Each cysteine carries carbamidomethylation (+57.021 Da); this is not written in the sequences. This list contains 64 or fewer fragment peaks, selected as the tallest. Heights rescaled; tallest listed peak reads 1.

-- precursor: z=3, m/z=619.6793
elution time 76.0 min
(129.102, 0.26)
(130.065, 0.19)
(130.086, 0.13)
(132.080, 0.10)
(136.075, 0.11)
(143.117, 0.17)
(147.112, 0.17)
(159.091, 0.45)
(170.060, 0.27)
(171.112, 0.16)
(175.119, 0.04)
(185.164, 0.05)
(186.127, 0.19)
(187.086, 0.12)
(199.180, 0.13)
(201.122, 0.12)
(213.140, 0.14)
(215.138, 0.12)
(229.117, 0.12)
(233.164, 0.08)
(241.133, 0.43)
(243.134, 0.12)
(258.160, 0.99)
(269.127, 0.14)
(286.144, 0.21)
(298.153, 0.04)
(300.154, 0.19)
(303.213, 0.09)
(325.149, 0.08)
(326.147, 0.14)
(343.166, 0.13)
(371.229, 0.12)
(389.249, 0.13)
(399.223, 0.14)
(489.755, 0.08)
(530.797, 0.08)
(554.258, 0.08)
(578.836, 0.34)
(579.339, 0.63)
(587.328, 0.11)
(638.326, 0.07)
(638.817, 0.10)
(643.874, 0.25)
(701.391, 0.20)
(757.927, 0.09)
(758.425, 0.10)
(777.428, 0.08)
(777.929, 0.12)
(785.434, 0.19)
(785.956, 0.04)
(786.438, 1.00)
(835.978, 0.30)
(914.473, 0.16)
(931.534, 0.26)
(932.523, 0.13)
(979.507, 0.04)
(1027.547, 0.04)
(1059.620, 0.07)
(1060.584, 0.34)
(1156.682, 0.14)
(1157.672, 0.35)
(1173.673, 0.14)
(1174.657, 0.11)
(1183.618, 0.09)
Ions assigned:
  147.112 y1
  389.249 y3
  931.534 y8
  1060.584 y9
  530.797 y9^2
  1173.673 y10
  587.328 y10^2
  643.874 y11^2
  701.391 y12^2
  757.927 y13^2
  786.438 y14^2
  835.978 y15^2
  129.102 y1-18
  130.086 y1-17
  777.428 y14-18^2
  777.929 y14-17^2
  258.160 a2
  143.117 int(GL-28)
  171.112 int(GL)
  201.122 int(LD-28)
  215.138 int(TI)
  229.117 int(LD)
  243.134 int(LE)
  300.154 int(LEG)
  399.223 int(GLDL)
  159.091 imm W
  758.425 y13^2 M+1
Candidate sequences:
* WVGLDLLEGTIRDNKK | 0.99
PTMs: none | Error: +0.3 ppm | Matched intensity: 54% | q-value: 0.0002 | From protein: T-complex protein 1 subunit alpha (100115577, A0A7M7G490) | Location: 488-503 | Species: Nasonia vitripennis | Measured neutral mass: 1856.016 Da | Order not shown by the fragments: G9-D13, N14-K15

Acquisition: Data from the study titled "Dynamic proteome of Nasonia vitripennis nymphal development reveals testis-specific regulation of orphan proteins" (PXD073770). Taxon: Nasonia vitripennis. Proteins were cut into peptides with trypsin. The instrument was Q Exactive HF.